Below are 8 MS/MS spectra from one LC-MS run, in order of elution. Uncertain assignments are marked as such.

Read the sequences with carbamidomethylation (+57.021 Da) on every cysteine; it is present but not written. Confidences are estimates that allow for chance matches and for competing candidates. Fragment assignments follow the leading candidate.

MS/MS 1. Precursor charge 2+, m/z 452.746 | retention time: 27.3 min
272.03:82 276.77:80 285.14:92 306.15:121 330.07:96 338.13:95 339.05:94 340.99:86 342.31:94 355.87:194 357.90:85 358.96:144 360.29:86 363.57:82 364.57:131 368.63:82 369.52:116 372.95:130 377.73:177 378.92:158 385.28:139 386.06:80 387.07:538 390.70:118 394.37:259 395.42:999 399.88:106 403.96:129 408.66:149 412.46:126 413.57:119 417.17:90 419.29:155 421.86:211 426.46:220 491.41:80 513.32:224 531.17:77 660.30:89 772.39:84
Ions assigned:
* 395.42 = y7^2
* 272.03 = b2 +DR
* 385.28 = b3 +I
* 513.32 = b4 +K
* 772.39 = b7 +TSA
* 387.07 = b7^2
Assignment: DRIKTSAN
How sure: probable, 85%
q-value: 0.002 | Protein match: Myosin-1 (myo1, Q9Y7Z8) | Neutral mass: 903.477 Da

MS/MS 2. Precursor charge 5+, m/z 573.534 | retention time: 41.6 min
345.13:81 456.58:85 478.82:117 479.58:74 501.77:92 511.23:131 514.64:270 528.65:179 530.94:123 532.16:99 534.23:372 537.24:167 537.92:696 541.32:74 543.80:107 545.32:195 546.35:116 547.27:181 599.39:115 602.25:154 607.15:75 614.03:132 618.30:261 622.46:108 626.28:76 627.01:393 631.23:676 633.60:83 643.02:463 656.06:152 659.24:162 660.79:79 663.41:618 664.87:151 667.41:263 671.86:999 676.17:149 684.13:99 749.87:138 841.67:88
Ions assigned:
* 345.13 = y2 +YY
* 478.82 = y7^2
* 749.87 = y11^2
* 537.92 = y12^3 +I
* 841.67 = y13^2 +A
* 684.13 = b12^2
Assignment: DVKERKVKAKAITFHRKKNLQYY
How sure: possible, 60%
Neutral mass: 2862.634 Da

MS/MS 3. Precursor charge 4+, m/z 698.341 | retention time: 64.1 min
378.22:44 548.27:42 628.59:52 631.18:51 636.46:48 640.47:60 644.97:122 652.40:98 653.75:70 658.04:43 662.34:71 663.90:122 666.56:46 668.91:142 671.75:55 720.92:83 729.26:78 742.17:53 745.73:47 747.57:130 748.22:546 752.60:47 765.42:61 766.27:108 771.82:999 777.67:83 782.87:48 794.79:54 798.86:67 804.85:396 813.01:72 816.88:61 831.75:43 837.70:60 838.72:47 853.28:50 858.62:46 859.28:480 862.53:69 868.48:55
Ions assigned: nothing assigned
Assignment: none found
Neutral mass: 2789.335 Da

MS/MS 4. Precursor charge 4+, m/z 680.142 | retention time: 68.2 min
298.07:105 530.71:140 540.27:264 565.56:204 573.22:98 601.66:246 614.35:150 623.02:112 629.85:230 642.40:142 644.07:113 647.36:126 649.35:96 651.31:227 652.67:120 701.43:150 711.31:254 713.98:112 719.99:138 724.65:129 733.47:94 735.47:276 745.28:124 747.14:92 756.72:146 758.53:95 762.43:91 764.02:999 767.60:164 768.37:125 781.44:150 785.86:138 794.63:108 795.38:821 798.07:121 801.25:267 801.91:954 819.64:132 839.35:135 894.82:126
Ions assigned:
* 795.38 = y15^2
* 573.22 = y16^3 +K
* 894.82 = y17^2 +A
* 711.31 = y20^3 +KSK
* 764.02 = y22^3 +SA
* 801.91 = y23^3 +L
* 565.56 = b11^2
* 647.36 = y7-H2O
* 298.07 = b3-H2O
Assignment: DSILSAKSKAKPELLRTLTSKSSSAV
How sure: probable, 90%
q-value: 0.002 | Protein match: Fumarate reductase (osm1, O13755) | Neutral mass: 2716.539 Da

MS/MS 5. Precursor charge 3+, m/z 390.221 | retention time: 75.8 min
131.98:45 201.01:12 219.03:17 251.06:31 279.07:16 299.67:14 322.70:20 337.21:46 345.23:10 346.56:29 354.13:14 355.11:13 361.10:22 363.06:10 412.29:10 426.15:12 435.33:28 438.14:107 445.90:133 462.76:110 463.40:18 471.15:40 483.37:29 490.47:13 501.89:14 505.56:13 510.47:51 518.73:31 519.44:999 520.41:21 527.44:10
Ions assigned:
* 131.98 = y1 +L
* 445.90 = y7^2
* 462.76 = b7^2
* 519.44 = b8^2 +L
* 510.47 = b8-H2O^2
* 251.06 = a2
Assignment: DYGRRYILL
How sure: probable, 95%
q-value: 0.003 | Protein match: Cytosolic neutral trehalase (ntp1, O42893) | Neutral mass: 1167.641 Da

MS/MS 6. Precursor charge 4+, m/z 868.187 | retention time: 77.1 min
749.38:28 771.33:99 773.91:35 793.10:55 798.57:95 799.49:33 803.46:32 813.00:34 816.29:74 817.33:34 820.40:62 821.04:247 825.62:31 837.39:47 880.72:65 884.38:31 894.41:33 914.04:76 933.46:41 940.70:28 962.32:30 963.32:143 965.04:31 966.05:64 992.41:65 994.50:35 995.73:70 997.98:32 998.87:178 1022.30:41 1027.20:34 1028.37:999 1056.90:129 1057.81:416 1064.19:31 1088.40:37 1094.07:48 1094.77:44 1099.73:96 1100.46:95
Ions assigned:
* 771.33 = y8
* 1056.90 = y30^3
* 1099.73 = y31^3 +Q
* 1028.37 = b28^3
Assignment: [Acetyl]-MQSPVFVMNTNGNRQVGHKAQMSNIQAAKAVA
How sure: probable, 85%
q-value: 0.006 | Protein match: T-complex protein 1 subunit gamma (cct3, O74341) | Neutral mass: 3468.719 Da

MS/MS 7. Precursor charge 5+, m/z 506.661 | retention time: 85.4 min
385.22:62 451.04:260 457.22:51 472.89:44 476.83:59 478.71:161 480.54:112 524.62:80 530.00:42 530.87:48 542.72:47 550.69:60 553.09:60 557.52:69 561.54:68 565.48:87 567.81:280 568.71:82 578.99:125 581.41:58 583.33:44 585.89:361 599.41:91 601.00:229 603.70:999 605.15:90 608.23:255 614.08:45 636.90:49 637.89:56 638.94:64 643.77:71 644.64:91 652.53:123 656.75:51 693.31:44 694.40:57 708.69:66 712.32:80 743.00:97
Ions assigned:
* 385.22 = b3 +DRL
* 583.33 = b5 +PT
* 712.32 = b6 +E
* 567.81 = b14^3 or y14-H2O^3
Assignment: DRLPTEVLEKYREAEHQMIAT
How sure: likely, 80%
Neutral mass: 2528.269 Da

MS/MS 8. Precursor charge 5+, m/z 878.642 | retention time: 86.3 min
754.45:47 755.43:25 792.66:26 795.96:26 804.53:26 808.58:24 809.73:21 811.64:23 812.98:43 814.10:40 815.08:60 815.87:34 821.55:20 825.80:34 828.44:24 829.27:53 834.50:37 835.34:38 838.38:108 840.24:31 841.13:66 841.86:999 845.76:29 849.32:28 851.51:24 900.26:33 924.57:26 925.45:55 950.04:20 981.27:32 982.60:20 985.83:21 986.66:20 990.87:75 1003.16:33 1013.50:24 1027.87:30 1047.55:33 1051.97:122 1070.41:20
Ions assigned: nothing assigned
Assignment: unidentified
Neutral mass: 4388.174 Da

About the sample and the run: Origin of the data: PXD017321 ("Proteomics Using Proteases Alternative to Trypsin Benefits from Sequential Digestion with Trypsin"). The sample was taken from Schizosaccharomyces pombe OY26. The study compares proteases alternative to trypsin (elastase, AspN, GluC, chymotrypsin, proteinase K), alone or in sequential digestion with trypsin, for protein identification and sequence coverage in fission yeast whole cell lysates. The runs deposited here are replicate digests of one lysate with AspN or GluC. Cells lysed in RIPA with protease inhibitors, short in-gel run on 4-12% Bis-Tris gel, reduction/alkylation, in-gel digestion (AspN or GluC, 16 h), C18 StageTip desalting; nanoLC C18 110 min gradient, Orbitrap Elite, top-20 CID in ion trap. Digestion protease: Asp-N. The fragmentation method was CID, and the measurements were made on LTQ Orbitrap Elite. MS2 resolution: low (0.5 m/z tolerance).